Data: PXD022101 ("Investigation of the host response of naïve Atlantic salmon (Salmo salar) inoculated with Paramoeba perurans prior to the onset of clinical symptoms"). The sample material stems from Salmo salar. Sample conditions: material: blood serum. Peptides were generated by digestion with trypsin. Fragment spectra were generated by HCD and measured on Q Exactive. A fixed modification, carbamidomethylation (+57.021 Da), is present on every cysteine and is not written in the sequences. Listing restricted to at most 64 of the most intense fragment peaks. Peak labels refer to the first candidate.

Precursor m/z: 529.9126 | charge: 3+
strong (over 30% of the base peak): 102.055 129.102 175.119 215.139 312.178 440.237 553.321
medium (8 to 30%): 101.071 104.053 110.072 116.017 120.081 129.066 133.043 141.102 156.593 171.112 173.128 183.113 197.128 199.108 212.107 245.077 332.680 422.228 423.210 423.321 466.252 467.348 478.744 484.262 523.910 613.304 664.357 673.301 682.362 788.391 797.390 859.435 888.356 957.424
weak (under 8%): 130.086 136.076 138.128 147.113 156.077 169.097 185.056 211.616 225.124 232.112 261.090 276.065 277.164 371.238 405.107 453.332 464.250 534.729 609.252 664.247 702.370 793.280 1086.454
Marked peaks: 175.119 is y1 +R, 312.178 is y2 +H, 156.593 is y2(2+), 440.237 is y3 +Q, 553.321 is y4 +I, 277.164 is y4(2+), 682.362 is y5 +E, 797.390 is y6 +D, 957.424 is y7 +C, 1086.454 is y8 +E, 609.252 is y9(2+) +M, 673.301 is y10(2+) +K, 422.228 is y3-18, 423.210 is y3-17, 212.107 is y3-17(2+), 664.357 is y5-18, 332.680 is y5-18(2+), 534.729 is y8-18(2+), 225.124 is b2-18, 484.262 is b4-18, 613.304 is b5-18, 888.356 is b7-18, 102.055 is a1, 215.139 is a2, 523.910 is p-18(3+), 245.077 is int(DE), 261.090 is int(ME), 276.065 is int(CD), 405.107 is int(ECD), 101.071 is imm(Q), 104.053 is imm(M), 110.072 is imm(H), 133.043 is imm(C(cam))
Rank 1: EIKMECDEIQHR
Certainty: very high
PTMs: only the fixed ones
Intensity explained: 59%
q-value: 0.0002
Protein: Leucine-rich repeat-containing protein DDB_G0290503 isoform X1 (LOC106569441, A0ABM3CUI0)
Protein positions: 2050-2061
Organism: Salmo salar
Measured neutral mass: 1586.716 Da
Stretches of unproven order: E1-I2